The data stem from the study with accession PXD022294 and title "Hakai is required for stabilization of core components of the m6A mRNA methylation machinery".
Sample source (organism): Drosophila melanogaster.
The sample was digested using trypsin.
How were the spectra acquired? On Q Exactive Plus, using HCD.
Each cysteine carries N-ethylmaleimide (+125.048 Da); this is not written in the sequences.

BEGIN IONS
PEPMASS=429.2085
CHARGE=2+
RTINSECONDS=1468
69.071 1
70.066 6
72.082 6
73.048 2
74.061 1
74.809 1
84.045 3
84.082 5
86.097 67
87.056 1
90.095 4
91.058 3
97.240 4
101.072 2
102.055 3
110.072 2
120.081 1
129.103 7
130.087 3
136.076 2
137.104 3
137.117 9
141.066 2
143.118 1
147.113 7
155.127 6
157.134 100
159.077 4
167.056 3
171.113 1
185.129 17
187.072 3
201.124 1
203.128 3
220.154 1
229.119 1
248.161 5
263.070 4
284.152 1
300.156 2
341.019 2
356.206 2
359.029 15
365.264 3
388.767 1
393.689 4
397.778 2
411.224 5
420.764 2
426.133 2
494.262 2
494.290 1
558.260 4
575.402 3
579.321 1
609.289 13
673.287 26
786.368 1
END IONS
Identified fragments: 74.061 = imm. T, 84.082 = imm. K-NH3, 86.097 = imm. L/I, 129.103 = y(1)-H2O, 130.087 = y(1)-NH3, 136.076 = imm. Y, 147.113 = y(1), 157.134 = a(2), 185.129 = b(2), 201.124 = ID-CO internal, 229.119 = ID internal, 248.161 = y(2), 263.070 = DM(ox) internal, 300.156 = b(3), 393.689 = y(6)++, 411.224 = y(3), 426.133 = DM(ox)Y internal, 494.262 = y(4)-CH4SO, 558.260 = y(4), 609.289 = y(5)-CH4SO, 673.287 = y(5), 786.368 = y(6)
Peptide call: AIDM(ox)YTK
Certainty: near certain, 99%
Modified residues: oxidation on M4; Chemical formula: C37H60N8O13S; Matched intensity: 72%; Backbone bonds with an ion: 6 of 6; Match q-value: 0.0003; Source protein: protein-serine/threonine phosphatase (PpD3, Q9VH81); Species: Drosophila melanogaster; Observed mass: 856.402 Da; Order not fixed by the main ion series: none